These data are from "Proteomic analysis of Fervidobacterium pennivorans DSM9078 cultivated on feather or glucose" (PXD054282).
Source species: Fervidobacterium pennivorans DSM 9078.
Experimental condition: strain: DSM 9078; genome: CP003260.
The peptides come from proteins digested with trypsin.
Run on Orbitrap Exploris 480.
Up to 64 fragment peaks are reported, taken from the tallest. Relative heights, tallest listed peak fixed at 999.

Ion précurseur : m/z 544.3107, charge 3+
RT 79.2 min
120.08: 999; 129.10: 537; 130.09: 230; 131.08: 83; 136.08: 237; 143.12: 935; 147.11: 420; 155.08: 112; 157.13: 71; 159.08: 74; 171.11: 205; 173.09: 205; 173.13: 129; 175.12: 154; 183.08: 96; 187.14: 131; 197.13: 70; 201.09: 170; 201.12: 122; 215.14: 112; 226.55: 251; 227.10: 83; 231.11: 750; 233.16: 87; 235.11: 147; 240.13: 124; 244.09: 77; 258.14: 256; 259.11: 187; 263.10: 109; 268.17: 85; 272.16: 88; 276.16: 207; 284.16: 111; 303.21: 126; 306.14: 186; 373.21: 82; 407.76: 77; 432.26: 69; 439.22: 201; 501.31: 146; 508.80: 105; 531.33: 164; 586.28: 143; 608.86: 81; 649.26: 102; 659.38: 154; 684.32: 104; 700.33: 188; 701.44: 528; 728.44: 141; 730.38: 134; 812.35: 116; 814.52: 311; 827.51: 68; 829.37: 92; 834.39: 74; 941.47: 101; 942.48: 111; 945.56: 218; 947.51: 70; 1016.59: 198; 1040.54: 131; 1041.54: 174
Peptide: EAITSLAMLGIVEKR
Confidence: firm
PTMs: none; Mass error: -1.3 ppm; Cleavages seen: 11 of 14; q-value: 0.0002; Protein: Transcriptional regulator (Ferpe_0135, H9U9U7); Protein's organism: Fervidobacterium pennivorans; Order taken from the database: E1-A2, S5-L6, G10-I11
Peak annotations: 175.12 = y1; 303.21 = y2; 432.26 = y3; 531.33 = y4; 701.44 = y6; 814.52 = y7; 407.76 = y7 2+; 945.56 = y8; 1016.59 = y9; 508.80 = y9 2+; 608.86 = y11 2+; 659.38 = y12 2+; 201.09 = b2; 183.08 = b2-H2O; 173.09 = a2; 272.16 = internal-SLA; 373.21 = internal-AITS